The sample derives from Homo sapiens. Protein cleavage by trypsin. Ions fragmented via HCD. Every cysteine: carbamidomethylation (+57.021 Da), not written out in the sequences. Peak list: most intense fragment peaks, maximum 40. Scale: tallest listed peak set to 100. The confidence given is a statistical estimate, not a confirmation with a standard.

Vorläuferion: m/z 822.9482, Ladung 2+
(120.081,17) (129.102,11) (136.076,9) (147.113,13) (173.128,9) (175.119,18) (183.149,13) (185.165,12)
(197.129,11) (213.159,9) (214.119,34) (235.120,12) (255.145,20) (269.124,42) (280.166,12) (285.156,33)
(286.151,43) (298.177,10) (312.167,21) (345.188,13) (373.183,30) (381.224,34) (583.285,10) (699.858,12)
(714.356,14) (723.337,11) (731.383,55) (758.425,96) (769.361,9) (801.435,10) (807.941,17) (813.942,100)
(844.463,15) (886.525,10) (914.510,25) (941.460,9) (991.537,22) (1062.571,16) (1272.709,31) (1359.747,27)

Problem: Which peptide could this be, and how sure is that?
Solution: ERSPLAFIPFSAGPR
Reliability: 99%
Alternative assignments: n/a

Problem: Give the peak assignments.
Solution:
120.08	imm F
175.12	y1
255.15	y2-NH3
269.12	b2-NH3
280.17	int SPL-H2O
286.15	b2
298.18	int SPL
312.17	y3-NH3
345.19	a3
373.18	b3
714.36	y7-NH3
731.38	y7
758.43	y14 2+
813.94	precursor-H2O 2+
844.46	y8
914.51	b8
991.54	y9
1062.57	y10
1272.71	y12
1359.75	y13

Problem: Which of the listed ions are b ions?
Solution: b2, b3 and b8.

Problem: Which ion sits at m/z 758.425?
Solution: The ion y14 2+ gives the peak at m/z 758.425; it corresponds to the last 14 residues (RSPLAFIPFSAGPR), charge 2+.

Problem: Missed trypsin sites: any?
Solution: Cleavage did not occur after R2; the total is 1.